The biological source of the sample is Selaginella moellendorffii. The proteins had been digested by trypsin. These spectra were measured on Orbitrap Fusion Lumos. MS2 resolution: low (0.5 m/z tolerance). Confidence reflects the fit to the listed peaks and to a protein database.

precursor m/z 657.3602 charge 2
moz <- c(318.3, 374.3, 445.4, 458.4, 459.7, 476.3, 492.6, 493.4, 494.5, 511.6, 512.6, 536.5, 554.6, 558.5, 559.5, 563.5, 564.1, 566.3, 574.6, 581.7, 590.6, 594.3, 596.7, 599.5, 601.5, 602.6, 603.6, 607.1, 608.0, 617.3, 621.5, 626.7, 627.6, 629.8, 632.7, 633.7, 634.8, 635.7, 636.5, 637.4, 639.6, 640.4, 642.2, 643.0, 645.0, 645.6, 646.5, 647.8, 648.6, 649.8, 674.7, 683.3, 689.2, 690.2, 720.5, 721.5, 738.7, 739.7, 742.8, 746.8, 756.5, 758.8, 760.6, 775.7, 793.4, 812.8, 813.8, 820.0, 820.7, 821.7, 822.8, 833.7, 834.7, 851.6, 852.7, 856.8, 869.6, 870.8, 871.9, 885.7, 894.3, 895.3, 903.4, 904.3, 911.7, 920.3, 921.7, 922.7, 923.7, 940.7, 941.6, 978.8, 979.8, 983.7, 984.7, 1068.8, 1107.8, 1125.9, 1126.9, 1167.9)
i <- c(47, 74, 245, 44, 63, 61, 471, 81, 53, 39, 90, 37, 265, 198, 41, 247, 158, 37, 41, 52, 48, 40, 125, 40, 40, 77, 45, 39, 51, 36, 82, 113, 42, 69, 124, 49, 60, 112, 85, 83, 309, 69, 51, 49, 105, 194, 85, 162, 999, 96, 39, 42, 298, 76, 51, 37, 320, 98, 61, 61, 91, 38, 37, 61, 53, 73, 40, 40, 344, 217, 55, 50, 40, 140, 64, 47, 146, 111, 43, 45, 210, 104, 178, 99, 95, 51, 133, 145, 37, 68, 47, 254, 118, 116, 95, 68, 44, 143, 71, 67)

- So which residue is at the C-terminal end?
  Lysine, i.e. K.

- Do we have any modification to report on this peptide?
  None to report.

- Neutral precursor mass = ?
  1312.706 Da, which is the difference m/z − 1.00728 multiplied by 2.

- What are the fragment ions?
  374.3	y3+ +QVK
445.4	y4+ +A
558.5	y5+ +L
820.7	y7+ +YV
921.7	y8+ +T
978.8	y9+ +G
1125.9	y10+ +F
563.5	y10++
756.5	b7+
869.6	b8+ +L
940.7	b9+ +A
1068.8	b10+ +Q
1167.9	b11+ +V
1107.8	y10-H2O+
318.3	b3-H2O+
476.3	b5-H2O+
851.6	b8-H2O+
922.7	b9-H2O+
639.6	b6-H2O+ or y6-H2O+
648.6	prec-H2O++
559.5	y5+ isotope
821.7	y7+ isotope
852.7	b8-H2O+ isotope
923.7	b9-H2O+ isotope
941.6	b9+ isotope
979.8	y9+ isotope
1126.9	y10+ isotope

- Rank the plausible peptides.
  {"TSFGTYVLAQVK": "very strong"}

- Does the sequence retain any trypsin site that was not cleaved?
  None present.

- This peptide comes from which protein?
  Probable glutamyl endopeptidase, chloroplastic (SELMODRAFT_135368, D8TA80), residues 428 to 439; number of other genes with the same peptide: 1.